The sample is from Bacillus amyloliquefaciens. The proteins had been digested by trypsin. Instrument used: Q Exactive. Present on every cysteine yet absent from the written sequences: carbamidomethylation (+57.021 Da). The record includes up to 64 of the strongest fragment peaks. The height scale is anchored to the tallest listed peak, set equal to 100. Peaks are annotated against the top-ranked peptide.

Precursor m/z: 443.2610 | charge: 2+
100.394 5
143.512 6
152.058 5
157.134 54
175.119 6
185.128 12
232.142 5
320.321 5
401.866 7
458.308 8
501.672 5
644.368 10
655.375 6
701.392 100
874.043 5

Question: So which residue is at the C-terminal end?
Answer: R (arginine).

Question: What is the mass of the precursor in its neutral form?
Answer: 884.507 Da = 2 × (m/z − 1.00728).

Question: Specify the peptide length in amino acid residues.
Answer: The peptide is 9 residues long.

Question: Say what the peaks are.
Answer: y1 175.119, y2 232.142, y4 458.308, y6 644.368, y7 701.392, b2 185.128, a2 157.134

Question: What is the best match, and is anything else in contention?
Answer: ALGGEIIGR
P(correct): 99%

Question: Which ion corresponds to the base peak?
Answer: The peak at m/z 701.392 comes from y7, that is, the last 7 residues (GGEIIGR), charge 1+.

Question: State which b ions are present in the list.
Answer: b2.